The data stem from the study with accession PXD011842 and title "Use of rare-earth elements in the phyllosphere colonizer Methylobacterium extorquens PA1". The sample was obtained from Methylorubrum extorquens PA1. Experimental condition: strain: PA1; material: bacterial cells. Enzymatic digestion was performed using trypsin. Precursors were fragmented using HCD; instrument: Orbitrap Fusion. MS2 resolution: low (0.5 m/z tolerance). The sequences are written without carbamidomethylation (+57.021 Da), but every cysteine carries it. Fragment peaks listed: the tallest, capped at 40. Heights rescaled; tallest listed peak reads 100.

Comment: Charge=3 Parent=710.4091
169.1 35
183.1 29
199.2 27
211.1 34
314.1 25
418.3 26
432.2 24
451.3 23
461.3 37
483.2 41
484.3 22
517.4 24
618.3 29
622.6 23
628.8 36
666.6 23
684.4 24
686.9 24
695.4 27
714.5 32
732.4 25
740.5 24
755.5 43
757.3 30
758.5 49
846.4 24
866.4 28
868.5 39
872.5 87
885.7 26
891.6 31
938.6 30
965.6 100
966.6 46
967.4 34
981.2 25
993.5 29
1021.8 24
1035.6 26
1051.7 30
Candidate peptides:
1. IGHVFADPTLLPLALTHVSK: fairly confident, 90%
PTMs: none; Monoisotopic mass: 2128.2045 Da; Error: +0.5 ppm; Matched intensity: 34%; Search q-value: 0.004; Organism: Methylorubrum extorquens; Residues whose order the peaks leave open: I1-D7, P8-T9, L15-K20
What each peak is: 517.4 [b10-H2O 2+], 622.6 [b12-H2O 2+], 684.4 [y6], 695.4 [y13 2+], 714.5 [b14-H2O 2+], 740.5 [b7], 755.5 [y7], 868.5 [y8], 938.6 [b9], 965.6 [y9], 966.6 [y9 M+1], 1051.7 [b10]